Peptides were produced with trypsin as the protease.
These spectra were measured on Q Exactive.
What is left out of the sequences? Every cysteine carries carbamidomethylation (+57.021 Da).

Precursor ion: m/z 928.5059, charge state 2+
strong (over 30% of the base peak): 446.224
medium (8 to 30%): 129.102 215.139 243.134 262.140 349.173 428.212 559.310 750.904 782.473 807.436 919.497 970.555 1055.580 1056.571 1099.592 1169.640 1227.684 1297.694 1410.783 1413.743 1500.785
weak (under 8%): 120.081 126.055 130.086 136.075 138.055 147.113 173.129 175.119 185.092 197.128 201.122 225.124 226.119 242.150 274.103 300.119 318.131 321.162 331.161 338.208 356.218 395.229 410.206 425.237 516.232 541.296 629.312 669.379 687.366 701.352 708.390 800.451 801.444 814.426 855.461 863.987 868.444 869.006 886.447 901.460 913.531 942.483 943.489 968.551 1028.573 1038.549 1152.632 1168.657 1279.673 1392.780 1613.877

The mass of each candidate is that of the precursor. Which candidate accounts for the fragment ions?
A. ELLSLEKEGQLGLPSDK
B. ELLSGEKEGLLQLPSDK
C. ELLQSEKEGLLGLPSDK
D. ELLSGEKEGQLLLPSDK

Choice B, ELLSGEKEGLLQLPSDK.

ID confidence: almost certain, 99%
Fragment ions: 129.102 y1-H2O+; 130.086 y1-NH3+; 147.113 y1+; 173.129 internal LS-CO; 185.092 internal PS; 201.122 internal LS; 215.139 a2+; 225.124 b2-H2O+; 242.150 internal LQ; 243.134 b2+; 262.140 y2+; 274.103 internal SGE; 300.119 internal PSD; 331.161 y3-H2O+; 338.208 b3-H2O+; 349.173 y3+; 356.218 b3+; 425.237 b4-H2O+; 428.212 y4-H2O+; 446.224 y4+; 541.296 y5-H2O+; 559.310 y5+; 629.312 b6+; 687.366 y6+; 750.904 y14++; 800.451 y7+; 807.436 y15++; 855.461 b16++; 863.987 y16++; 868.444 b8-H2O+; 886.447 b8+; 913.531 y8+; 919.497 prec-H2O++; 943.489 b9+; 970.555 y9+; 1038.549 b10-H2O+; 1056.571 b10+; 1099.592 y10+; 1152.632 b11-NH3+; 1169.640 b11+; 1227.684 y11+; 1279.673 b12-H2O+; 1297.694 b12+; 1392.780 b13-H2O+; 1410.783 b13+; 1413.743 y13+; 1500.785 y14+; 1613.877 y15+